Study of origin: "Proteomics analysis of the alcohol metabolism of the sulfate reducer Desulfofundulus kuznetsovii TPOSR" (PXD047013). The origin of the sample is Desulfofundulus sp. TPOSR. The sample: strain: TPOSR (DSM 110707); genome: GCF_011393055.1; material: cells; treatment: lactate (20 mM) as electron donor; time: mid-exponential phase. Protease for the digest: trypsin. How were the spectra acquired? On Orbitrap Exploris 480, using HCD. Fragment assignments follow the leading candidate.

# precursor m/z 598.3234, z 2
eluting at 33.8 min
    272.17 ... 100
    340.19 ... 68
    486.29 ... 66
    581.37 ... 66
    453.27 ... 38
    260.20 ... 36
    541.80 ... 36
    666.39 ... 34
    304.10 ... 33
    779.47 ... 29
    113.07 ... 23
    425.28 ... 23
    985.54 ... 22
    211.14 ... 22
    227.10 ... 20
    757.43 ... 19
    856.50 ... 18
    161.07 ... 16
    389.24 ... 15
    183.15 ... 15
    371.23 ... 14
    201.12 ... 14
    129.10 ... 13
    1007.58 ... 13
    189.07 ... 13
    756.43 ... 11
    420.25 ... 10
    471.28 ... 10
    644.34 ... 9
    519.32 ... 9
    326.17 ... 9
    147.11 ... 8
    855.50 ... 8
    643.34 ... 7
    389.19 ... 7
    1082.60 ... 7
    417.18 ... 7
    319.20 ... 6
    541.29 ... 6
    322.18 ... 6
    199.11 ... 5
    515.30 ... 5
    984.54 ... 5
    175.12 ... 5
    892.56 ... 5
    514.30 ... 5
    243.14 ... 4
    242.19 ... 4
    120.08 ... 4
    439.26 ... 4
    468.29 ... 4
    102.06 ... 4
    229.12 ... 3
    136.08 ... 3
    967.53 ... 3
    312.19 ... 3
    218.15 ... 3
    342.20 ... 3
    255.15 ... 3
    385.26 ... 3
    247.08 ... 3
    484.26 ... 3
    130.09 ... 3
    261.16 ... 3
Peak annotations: 120.08 -> imm F, 129.10 -> y1-H2O, 130.09 -> y1-NH3, 147.11 -> y1, 161.07 -> a2, 189.07 -> b2, 201.12 -> y2-NH3, 218.15 -> y2, 304.10 -> b3, 319.20 -> y3, 342.20 -> int(DII), 389.19 -> a4, 417.18 -> b4, 420.25 -> y4, 519.32 -> y5, 666.39 -> y6, 779.47 -> y7, 892.56 -> y8, 1007.58 -> y9
Shortlist:
1. GMDIIFVTTAK [confident, 99%]
Mods: none
Chemical formula: C54H90N12O16S
Calculated monoisotopic mass: 1194.6318 Da
Share of listed intensity explained: 24%
Cleavages seen: 9 of 10
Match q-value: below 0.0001
Order taken from the database: G1-M2
Apparently also in the isolation window: LPEVLEELPR (2+, m/z 597.84): 175.12 -> y1, 211.14 -> b2, 272.17 -> y2, 340.19 -> b3, 385.26 -> y3, 439.26 -> b4, 514.30 -> y4, 643.34 -> y5, 756.43 -> y6, 855.50 -> y7, 984.54 -> y8